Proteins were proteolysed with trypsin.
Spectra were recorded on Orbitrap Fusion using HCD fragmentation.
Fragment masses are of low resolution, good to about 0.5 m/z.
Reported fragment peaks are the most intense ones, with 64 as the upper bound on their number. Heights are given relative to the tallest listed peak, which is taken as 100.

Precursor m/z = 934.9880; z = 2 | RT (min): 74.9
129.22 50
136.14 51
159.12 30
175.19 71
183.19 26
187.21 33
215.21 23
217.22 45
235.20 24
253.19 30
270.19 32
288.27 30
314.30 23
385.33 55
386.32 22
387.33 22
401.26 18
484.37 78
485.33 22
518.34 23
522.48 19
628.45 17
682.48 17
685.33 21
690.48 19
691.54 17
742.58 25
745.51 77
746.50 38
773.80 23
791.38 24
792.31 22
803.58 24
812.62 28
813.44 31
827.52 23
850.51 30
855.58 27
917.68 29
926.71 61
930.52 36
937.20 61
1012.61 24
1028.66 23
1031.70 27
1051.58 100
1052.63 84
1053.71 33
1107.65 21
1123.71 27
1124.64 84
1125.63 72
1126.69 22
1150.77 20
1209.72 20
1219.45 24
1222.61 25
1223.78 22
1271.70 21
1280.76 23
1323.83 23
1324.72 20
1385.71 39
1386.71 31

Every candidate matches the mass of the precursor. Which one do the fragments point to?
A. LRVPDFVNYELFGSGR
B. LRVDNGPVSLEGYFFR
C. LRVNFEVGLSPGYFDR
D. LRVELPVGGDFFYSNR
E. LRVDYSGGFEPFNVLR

E.

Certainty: near certain
Peak assignments:
1124.64 → b10+
484.37 → b4+
745.51 → y6+
1125.63 → b10+ isotope
175.19 → y1+
136.14 → imm. Y
1385.71 → y12+
746.50 → y6+ isotope
270.19 → b2+
1386.71 → y12+ isotope
288.27 → y2+
253.19 → b2-NH3+
1222.61 → y11+
791.38 → b7+
1223.78 → y11+ isotope
387.33 → y3+
485.33 → b4+ isotope
1107.65 → b10-NH3+